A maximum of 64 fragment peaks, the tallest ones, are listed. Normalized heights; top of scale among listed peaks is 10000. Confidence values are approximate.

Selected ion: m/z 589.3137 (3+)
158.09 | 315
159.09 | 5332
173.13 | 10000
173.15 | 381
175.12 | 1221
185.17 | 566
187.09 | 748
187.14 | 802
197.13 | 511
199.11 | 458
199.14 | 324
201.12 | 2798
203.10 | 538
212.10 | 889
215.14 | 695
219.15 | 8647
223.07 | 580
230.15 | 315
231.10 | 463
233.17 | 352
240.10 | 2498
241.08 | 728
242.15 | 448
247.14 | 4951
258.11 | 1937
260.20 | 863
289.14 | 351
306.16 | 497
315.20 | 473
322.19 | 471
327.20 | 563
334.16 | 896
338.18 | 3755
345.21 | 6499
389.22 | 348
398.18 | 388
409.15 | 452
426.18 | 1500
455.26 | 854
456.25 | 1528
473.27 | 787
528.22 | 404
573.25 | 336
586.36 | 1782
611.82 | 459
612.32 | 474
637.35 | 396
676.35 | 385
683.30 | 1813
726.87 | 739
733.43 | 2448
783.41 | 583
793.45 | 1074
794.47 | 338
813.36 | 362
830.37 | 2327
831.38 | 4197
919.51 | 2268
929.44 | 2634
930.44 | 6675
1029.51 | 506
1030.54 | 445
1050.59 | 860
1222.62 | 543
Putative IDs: {"TVLTEGN[Deamidated]EKGVETFLK": "moderate, 80%", "another sequence or form": "very weak, 20%"}
Observed mass: 1764.919 Da
Interpreted peaks:
* 173.13 = a(2)
* 201.12 = b(2)
* 260.20 = y(2)
* 611.82 = y(11)^2+
* 612.32 = y(11)^2+ isotope
* 637.35 = y(5)
* 676.35 = y(12)^2+
* 726.87 = y(13)^2+
* 783.41 = y(14)^2+
* 793.45 = y(7)
* 1050.59 = y(9)
* 1222.62 = y(11)

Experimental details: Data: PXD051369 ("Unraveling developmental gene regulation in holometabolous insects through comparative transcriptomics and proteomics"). The sample was sourced from Bombyx mori. Sample details: material: whole animal; time: egg, freshly laid (white); stage: egg. Proteolytic enzyme: trypsin. MS2 spectra: HCD, acquired on Orbitrap Exploris 480.